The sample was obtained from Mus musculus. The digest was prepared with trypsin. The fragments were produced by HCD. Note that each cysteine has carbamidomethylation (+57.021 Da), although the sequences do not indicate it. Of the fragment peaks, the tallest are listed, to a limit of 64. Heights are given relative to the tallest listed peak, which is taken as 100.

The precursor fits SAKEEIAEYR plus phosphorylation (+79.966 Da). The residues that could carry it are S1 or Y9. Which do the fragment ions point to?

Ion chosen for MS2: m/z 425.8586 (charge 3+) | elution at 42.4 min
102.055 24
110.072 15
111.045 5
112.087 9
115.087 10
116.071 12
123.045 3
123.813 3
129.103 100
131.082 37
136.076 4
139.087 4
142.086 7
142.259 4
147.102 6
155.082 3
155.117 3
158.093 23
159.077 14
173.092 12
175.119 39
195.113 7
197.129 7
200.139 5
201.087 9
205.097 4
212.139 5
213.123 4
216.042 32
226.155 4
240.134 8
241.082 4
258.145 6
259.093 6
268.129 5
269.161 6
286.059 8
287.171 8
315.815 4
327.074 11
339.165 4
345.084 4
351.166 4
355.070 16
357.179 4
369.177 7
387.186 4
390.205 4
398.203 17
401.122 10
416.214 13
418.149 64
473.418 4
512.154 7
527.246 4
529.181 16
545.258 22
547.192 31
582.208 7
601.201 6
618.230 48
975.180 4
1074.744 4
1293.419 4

The modified residue is Y9: SAKEEIAEY[Phospho]R. A fit to y(2) at 418.149, y(3) at 547.192 and y(4) at 618.230 is obtained with Y9 and not with S1.

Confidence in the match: 0.99
Annotation:
| m/z | ion |
|---|---|
| 102.055 | imm E |
| 112.087 | imm R-NH3 |
| 131.082 | a(2) |
| 136.076 | imm Y |
| 158.093 | y(1)-NH3 |
| 159.077 | b(2) |
| 173.092 | internal AE-CO |
| 175.119 | y(1) |
| 200.139 | internal AK |
| 201.087 | internal AE |
| 216.042 | imm Y(ph) |
| 240.134 | internal KE-H2O |
| 241.082 | internal EE-H2O |
| 258.145 | internal KE |
| 259.093 | internal EE |
| 269.161 | b(3)-H2O |
| 287.171 | b(3) |
| 369.177 | internal KEE-H2O |
| 387.186 | internal KEE |
| 398.203 | b(4)-H2O |
| 401.122 | y(2)-NH3 |
| 416.214 | b(4) |
| 418.149 | y(2) |
| 527.246 | b(5)-H2O |
| 529.181 | y(3)-H2O |
| 545.258 | b(5) |
| 547.192 | y(3) |
| 601.201 | y(4)-NH3 |
| 618.230 | y(4) |